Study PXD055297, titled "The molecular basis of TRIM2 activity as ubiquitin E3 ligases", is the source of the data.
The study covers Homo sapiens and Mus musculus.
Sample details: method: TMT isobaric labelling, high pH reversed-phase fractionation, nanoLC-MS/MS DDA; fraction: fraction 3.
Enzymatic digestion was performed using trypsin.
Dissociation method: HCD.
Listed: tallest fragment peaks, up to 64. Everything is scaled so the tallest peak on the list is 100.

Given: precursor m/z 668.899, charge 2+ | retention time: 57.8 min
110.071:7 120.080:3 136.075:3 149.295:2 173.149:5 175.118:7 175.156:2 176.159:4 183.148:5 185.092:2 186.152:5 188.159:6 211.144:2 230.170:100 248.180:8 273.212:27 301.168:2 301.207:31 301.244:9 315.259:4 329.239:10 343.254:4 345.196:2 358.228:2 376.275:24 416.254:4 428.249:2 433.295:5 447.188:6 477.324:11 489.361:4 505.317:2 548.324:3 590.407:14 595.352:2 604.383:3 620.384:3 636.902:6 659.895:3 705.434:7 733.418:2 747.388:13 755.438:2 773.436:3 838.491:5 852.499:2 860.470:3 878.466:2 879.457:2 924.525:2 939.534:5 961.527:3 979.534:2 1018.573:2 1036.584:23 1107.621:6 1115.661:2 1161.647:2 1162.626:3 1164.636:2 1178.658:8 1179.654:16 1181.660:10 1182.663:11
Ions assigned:
- F immonium, 120.080
- intact tag, 230.170
- a1, 273.212
- b1, 301.207
- y1, 376.275
- int(PSFD), 447.188
- y2, 477.324
- y3, 590.407
- precursor-H2O^2, 659.895
- y4, 705.434
- b5, 747.388
- y5, 852.499
- b6, 860.470
- y6, 939.534
- b7, 961.527
- y7-H2O, 1018.573
- y7, 1036.584
Rank 1: (tmt)-APSFDITK(tmt)
Confidence: very high, 99%
Modified residues: a TMT 6/10/11-plex tag on the N-terminus and a TMT 6/10/11-plex tag on K8
Cleavages seen: 7 of 7
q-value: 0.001
Observed mass: 1335.783 Da
Termini: one end was not made by the enzyme
Residues whose order the peaks leave open: none